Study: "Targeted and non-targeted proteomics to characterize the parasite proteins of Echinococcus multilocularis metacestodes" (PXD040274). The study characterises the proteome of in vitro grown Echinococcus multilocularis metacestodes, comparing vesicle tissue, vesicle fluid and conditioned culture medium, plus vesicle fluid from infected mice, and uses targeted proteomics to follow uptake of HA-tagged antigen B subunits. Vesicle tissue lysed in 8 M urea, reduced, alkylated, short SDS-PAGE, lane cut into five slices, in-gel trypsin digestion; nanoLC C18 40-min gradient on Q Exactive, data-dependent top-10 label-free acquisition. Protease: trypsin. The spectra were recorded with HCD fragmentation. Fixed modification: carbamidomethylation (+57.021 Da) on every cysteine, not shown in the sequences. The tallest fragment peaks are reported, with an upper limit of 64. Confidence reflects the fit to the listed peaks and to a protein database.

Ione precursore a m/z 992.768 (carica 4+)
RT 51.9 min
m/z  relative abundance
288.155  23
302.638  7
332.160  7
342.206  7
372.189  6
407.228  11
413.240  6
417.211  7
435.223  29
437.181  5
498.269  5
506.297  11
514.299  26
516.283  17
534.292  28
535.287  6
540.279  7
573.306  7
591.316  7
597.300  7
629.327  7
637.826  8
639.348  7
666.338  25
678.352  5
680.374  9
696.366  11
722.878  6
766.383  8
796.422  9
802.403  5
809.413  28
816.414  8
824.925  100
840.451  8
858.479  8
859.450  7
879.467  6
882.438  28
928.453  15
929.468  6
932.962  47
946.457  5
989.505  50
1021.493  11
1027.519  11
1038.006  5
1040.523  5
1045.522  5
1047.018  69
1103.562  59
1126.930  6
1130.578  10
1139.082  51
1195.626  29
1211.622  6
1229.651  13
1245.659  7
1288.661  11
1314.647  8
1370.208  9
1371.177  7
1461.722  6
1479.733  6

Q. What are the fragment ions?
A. 680.374: y6; 809.413: y7 +E; 1021.493: y9 +PD; 637.826: y11^2 +PR; 666.338: y12^2 +G; 722.878: y13^2 +L; 796.422: y14^2 +F; 824.925: y15^2 +G; 882.438: y16^2 +D; 932.962: y17^2 +T; 989.505: y18^2 +L; 1047.018: y19^2 +D; 1103.562: y20^2 +L; 1139.082: y21^2 +A; 1195.626: y22^2 +L; 1288.661: y24^2 +SV; 859.450: y24^3; 1370.208: y25^2 +Y; 288.155: b3 +SSI; 435.223: b4 +F; 534.292: b5 +V; 591.316: b6 +G; 858.479: b9 +PGL; 1130.578: b12 +GSQ; 1229.651: b13 +V; 1479.733: b15 +YS; 1314.647: y12-NH3; 816.414: y15-NH3^2; 1038.006: y19-H2O^2; 417.211: b4-H2O; 516.283: b5-H2O; 573.306: b6-H2O; 1461.722: b15-H2O; 407.228: a4; 506.297: a5; 372.189: internal GSQV; 413.240: internal LALD; 540.279: internal PGLGSQ

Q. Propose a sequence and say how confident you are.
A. SSIFVGPGLGSQVYSVLALDLTDGFLGPRPDESAYLAR
Conf.: almost certain

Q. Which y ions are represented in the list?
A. y6, y7, y9, y11, y12, y13, y14, y15, y16, y17, y18, y19, y20, y21, y22, y24 and y25.